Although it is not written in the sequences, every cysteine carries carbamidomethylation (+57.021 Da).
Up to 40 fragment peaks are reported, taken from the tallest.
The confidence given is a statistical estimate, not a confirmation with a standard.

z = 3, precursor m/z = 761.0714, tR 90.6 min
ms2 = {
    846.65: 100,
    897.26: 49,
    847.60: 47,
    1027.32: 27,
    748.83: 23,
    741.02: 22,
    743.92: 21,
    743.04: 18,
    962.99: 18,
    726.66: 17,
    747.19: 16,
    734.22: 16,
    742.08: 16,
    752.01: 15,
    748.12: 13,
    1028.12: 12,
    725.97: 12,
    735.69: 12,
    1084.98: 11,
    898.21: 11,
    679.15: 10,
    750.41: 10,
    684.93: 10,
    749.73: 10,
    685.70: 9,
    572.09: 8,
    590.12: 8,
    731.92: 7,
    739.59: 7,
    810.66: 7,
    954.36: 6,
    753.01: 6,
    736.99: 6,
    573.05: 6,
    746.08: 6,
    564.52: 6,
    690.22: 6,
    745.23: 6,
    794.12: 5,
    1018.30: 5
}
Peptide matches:
1. LDEMTPLISQACELLVAHLK: probable
Mods: only the fixed ones; Calculated monoisotopic mass: 2280.1858 Da; Matched intensity: 36%; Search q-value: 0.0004
Explained peaks:
590.12  b5
684.93  y12(2+)
846.65  y15(2+)
897.26  y16(2+)
962.99  y17(2+)
1027.32  y18(2+)
1084.98  y19(2+)

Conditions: Cleavage enzyme: trypsin. The data were collected using CID fragmentation. Expect fragment mass errors of up to 0.5 m/z.